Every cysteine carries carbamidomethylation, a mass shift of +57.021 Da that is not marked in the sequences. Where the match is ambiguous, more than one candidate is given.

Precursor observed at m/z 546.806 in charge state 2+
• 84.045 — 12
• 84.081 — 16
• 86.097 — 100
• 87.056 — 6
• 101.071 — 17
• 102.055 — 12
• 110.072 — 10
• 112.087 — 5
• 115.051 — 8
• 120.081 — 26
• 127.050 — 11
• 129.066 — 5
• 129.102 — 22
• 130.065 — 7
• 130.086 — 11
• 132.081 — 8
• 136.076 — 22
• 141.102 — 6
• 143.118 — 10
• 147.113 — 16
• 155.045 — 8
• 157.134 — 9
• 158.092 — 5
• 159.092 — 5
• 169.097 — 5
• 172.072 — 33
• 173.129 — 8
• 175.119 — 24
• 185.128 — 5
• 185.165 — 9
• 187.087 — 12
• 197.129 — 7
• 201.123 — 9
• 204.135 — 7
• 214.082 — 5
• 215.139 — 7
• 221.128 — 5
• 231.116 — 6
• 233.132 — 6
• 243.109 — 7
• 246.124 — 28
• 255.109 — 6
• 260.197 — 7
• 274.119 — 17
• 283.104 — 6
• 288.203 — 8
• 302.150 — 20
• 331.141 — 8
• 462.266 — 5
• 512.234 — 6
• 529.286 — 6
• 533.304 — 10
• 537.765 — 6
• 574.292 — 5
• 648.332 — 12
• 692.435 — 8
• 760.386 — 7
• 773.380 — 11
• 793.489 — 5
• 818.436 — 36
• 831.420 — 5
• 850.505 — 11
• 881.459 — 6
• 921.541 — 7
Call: GNAGTTFALLK - 0.99
Chemical formula: C49H81N13O15
Bond coverage: 6 of 10
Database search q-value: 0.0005
Precursor neutral mass: 1091.597 Da
Stretches of unproven order: G1-N2, T6-L9
Matched peaks:
86.097: Imm-L/I
172.072: b2
120.081: Imm-F
129.102: y1-H2O
147.113: y1
84.081: Imm-K-NH3
850.505: y8
130.086: y1-NH3
155.045: b2-NH3
692.435: y6
243.109: b3
260.197: y2
921.541: y9
87.056: Imm-N
283.104: b4-NH3
793.489: y7

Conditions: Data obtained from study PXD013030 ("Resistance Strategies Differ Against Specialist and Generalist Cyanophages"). Recorded for this sample: organism: Synechococcus; treatment: cyanophage infection. Digestion protease: trypsin. The measurements used Q Exactive as the mass spectrometer and HCD for fragmentation.